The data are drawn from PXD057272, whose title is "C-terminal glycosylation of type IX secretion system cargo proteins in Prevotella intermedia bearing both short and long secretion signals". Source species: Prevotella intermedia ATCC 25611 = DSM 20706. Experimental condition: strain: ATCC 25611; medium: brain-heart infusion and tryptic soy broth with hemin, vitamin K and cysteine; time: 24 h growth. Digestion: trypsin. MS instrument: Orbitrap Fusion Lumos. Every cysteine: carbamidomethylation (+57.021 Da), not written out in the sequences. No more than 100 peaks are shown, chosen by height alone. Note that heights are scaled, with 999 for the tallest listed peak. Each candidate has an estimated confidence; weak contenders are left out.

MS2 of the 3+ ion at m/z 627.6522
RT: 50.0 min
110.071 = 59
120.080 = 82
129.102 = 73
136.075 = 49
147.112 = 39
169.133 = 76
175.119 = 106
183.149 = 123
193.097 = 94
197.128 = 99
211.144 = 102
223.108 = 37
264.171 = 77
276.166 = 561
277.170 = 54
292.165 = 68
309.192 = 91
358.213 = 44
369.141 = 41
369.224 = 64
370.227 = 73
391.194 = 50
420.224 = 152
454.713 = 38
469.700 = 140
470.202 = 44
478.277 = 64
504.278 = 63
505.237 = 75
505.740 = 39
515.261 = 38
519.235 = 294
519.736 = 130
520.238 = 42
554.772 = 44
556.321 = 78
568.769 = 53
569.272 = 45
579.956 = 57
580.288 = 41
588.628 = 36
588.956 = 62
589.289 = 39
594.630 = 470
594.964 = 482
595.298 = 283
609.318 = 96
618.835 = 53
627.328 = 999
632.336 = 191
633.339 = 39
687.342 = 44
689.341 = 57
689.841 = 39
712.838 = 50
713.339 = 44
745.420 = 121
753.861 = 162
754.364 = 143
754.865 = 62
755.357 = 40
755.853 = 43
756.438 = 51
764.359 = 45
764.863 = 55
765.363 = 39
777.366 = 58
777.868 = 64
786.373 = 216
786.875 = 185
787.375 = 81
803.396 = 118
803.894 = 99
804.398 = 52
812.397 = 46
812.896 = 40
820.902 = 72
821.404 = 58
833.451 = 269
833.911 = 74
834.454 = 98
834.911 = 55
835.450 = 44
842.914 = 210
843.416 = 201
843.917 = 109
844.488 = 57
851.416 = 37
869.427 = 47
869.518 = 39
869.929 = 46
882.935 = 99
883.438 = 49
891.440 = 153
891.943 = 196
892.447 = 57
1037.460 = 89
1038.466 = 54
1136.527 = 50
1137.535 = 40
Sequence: VPLFINEGEVIQIDTR, carrying a calcium ion in place of two protons (+37.947 Da) at an undetermined site [90%]
Source protein: Elongation factor P (efp, A0A2A6EID5); Residues: 163-178; Protein's organism: Prevotella intermedia
Peaks accounted for: 276.166 -> y2, 594.964 -> y15+++ M+1, 594.630 -> y15+++, 595.298 -> y15+++ M+2, 786.373 -> y13++, 842.914 -> y14++, 843.416 -> y14++ M+1, 891.943 -> y15++ M+1, 632.336 -> y5, 786.875 -> y13++ M+1, 891.440 -> y15++, 745.420 -> y6, 843.917 -> y14++ M+2, 175.119 -> y1, 882.935 -> y15-NH3++, 197.128 -> b2, 1037.460 -> b9, 120.080 -> imm(F), 787.375 -> y13++ M+2, 169.133 -> a2, 833.911 -> y14-H2O++, 777.868 -> y13-H2O++ M+1, 504.278 -> y4, 777.366 -> y13-H2O++, 844.488 -> y7, 892.447 -> y15++ M+2, 277.170 -> y2 M+1, 1038.466 -> b9 M+1, 391.194 -> y3, 712.838 -> y12++, 1136.527 -> b10, 883.438 -> y15-NH3++ M+1, 358.213 -> PLF internal, 713.339 -> y12++ M+1, 1137.535 -> b10 M+1, 633.339 -> y5 M+1